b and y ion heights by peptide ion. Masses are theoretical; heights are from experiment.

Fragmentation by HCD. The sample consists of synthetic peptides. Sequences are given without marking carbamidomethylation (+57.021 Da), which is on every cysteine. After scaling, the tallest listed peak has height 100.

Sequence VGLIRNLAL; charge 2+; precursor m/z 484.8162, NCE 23
132.102; 77 y1
157.097; 19 b2
203.139; 70 y2
270.181; 29 b3
316.223; 2 y3
327.208; 5 b6(2+)
383.265; 7 b4
383.750; 74 b7(2+)
406.771; 25 y7(2+)
419.269; 100 b8(2+)
430.266; 2 y4
435.282; 4 y8(2+)
539.366; 12 b5
586.367; 39 y5
653.409; 18 b6
699.451; 51 y6
766.493; 85 b7
812.535; 25 y7
837.531; 99 b8
869.557; 62 y8

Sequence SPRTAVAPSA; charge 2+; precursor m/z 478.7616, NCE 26
177.087; 2 y2
185.092; 8 b2
274.140; 51 y3
342.195; 4 b7(2+)
345.177; 6 y4
390.722; 9 b8(2+)
434.238; 3 b9(2+)
513.278; 2 b5
612.346; 17 b6
683.383; 100 b7
867.468; 2 b9

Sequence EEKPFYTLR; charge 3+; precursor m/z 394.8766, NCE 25
175.119; 13 y1
195.129; 5 y3(2+)
276.661; 7 y4(2+)
288.203; 27 y2
389.251; 100 y3
398.721; 3 y6(2+)
448.213; 2 b7(2+)
462.769; 5 y7(2+)
552.314; 34 y4
631.309; 2 b5
699.382; 3 y5
796.435; 5 y6

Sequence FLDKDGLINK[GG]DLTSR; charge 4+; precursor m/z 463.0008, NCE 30
175.119; 11 y1
238.645; 2 y4(2+)
261.160; 16 b2
262.151; 26 y2
310.158; 1 b5(2+)
338.669; 1 b6(2+)
363.199; 100 y3
376.187; 4 b3
395.211; 2 b7(2+)
417.227; 19 y6(2+)
474.249; 27 y7(2+)
476.283; 68 y4
504.282; 2 b4
508.774; 2 b9(2+)
529.951; 14 b13(3+)
530.281; 16 y13(3+)
530.791; 12 y8(2+)
567.976; 8 y14(3+)
587.333; 2 y9(2+)
591.310; 86 y5
615.844; 2 y10(2+)
619.309; 4 b5
673.357; 4 y11(2+)
676.330; 11 b6
687.357; 3 b11(2+)
737.405; 8 y12(2+)
789.414; 33 b7
794.422; 3 b13(2+)
794.918; 7 y13(2+)
833.448; 14 y6
902.498; 5 b8
947.490; 12 y7

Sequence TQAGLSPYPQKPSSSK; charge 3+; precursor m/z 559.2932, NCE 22
230.114; 28 b2
301.151; 7 b3
429.738; 4 y8(2+)
471.256; 1 b5
505.262; 1 y5
603.312; 12 y11(2+)
659.854; 3 y12(2+)
688.364; 28 y13(2+)
723.883; 100 y14(2+)
858.468; 3 y8
1118.584; 1 y10

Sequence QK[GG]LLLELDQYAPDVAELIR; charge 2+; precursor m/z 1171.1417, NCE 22
175.119; 13 y1
288.203; 4 y2
371.204; 10 b2
401.287; 7 y3
484.288; 12 b3
530.330; 7 y4
597.372; 7 b4
601.367; 14 y5
700.435; 8 y6
710.456; 17 b5
839.499; 16 b6
912.515; 100 y8
952.583; 19 b7
983.552; 58 y9
1067.609; 17 b8
1146.615; 24 y10
1195.668; 14 b9
1274.674; 23 y11
1358.731; 25 b10
1389.701; 31 y12
1429.769; 44 b11
1502.785; 21 y13
1631.828; 18 y14
1744.912; 7 y15
1857.996; 6 y16

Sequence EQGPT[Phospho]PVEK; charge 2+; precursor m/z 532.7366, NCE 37
147.113; 30 y1
258.108; 7 b2
276.155; 36 y2
375.224; 10 y3
375.675; 16 y6(2+)
404.186; 9 y7(2+)
472.277; 100 y4
750.343; 6 y6
807.365; 24 y7

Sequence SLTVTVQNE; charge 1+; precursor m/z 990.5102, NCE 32
148.060; 20 y1
201.123; 58 b2
262.103; 20 y2
302.171; 100 b3
390.162; 40 y3
401.239; 20 b4
502.287; 25 b5
601.356; 14 b6

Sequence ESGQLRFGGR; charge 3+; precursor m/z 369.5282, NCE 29
175.119; 6 y1
232.140; 2 y2
289.162; 13 y3
296.669; 29 y5(2+)
353.211; 77 y6(2+)
417.241; 21 y7(2+)
436.230; 24 y4
445.751; 100 y8(2+)
489.267; 44 y9(2+)

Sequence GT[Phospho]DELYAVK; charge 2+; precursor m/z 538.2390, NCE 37
147.113; 100 y1
239.043; 2 b2
246.181; 48 y2
317.218; 36 y3
480.282; 44 y4
593.366; 35 y5
722.408; 29 y6
837.435; 24 y7

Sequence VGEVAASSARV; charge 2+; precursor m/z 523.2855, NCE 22
157.097; 12 b2
274.187; 3 y2
286.140; 63 b3
345.224; 8 y3
380.719; 4 y8(2+)
385.208; 49 b4
432.257; 20 y4
445.241; 12 y9(2+)
456.245; 35 b5
464.746; 28 b10(2+)
473.751; 5 y10(2+)
519.289; 59 y5
527.282; 22 b6
590.326; 81 y6
614.314; 5 b7
661.363; 100 y7
701.346; 2 b8
760.431; 26 y8
889.474; 4 y9
946.495; 12 y10

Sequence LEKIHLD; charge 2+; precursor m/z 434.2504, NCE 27
134.045; 4 y1
243.134; 57 b2
247.129; 24 y2
311.190; 11 b5(2+)
313.187; 14 y5(2+)
367.732; 29 b6(2+)
371.229; 3 b3
377.708; 25 y6(2+)
384.188; 32 y3
484.313; 6 b4
497.272; 23 y4
621.372; 47 b5
625.367; 100 y5
734.456; 2 b6
754.409; 60 y6

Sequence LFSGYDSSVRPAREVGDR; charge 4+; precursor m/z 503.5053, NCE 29
175.119; 3 y1
261.160; 5 b2
443.573; 7 y12(3+)
481.915; 2 y13(3+)
536.269; 2 y14(3+)
555.276; 11 y15(3+)
555.618; 9 b15(3+)
584.287; 100 y16(3+)
633.310; 28 y17(3+)

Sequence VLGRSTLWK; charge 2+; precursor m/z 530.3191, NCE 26
147.113; 60 y1
213.160; 11 b2
333.192; 49 y2
364.227; 1 b7(2+)
424.243; 8 y7(2+)
426.282; 2 b4
457.266; 11 b8(2+)
480.785; 22 y8(2+)
513.314; 5 b5
614.362; 8 b6
634.356; 2 y5
727.446; 94 b7
847.478; 31 y7
913.525; 100 b8
960.562; 8 y8